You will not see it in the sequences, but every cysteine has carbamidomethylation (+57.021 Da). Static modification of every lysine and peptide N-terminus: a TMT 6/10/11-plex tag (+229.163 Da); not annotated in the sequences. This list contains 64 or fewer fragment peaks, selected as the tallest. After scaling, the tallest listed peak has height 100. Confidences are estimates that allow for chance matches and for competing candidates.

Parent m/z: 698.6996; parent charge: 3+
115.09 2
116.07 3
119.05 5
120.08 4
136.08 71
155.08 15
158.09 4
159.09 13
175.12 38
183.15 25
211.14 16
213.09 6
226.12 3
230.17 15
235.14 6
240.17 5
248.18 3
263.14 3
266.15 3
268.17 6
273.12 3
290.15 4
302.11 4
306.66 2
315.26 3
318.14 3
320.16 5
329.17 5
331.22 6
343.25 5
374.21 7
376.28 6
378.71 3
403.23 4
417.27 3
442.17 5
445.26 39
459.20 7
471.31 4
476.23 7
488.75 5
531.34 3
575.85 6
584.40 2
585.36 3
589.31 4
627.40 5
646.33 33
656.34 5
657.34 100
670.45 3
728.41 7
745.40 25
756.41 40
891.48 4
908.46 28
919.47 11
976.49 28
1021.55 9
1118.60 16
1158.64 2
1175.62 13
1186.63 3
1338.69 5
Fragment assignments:
175.12 → y(1)
290.15 → y(2)
476.23 → y(3)
589.31 → y(4)
646.33 → y(5)
745.40 → y(6)
908.46 → y(7)
1021.55 → y(8)
1118.60 → y(9)
1175.62 → y(10)
1338.69 → y(11)
331.22 → b(1)
445.26 → b(2)
657.34 → b(4)
756.41 → b(5)
919.47 → b(6)
976.49 → b(7)
1186.63 → b(9)
158.09 → y(1)-NH3
273.12 → y(2)-NH3
459.20 → y(3)-NH3
417.27 → a(2)
728.41 → a(5)
891.48 → a(6)
1158.64 → a(9)
155.08 → int GP
183.15 → int PL-CO
211.14 → int PL
213.09 → int PD
235.14 → int VY-CO
263.14 → int VY
268.17 → int GPL
302.11 → int WD
318.14 → int YGP
320.16 → int VYG
374.21 → int PLY
136.08 → Imm-Y
159.09 → Imm-W
230.17 → intact tag
Suggested sequence: TNPDVYGPLYVGIWDR [firm, 99%]
Modified residues: only the fixed ones; Explained intensity: 87%; Bonds covered: 14 of 15; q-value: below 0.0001; Precursor neutral mass: 2093.077 Da

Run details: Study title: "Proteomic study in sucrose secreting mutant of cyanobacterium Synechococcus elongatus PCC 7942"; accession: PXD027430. Derived from Synechococcus elongatus PCC 7942 = FACHB-805. Recorded for this sample: strain: PCC 7942. Proteolysis was carried out with trypsin. Instrument of acquisition: Q Exactive HF.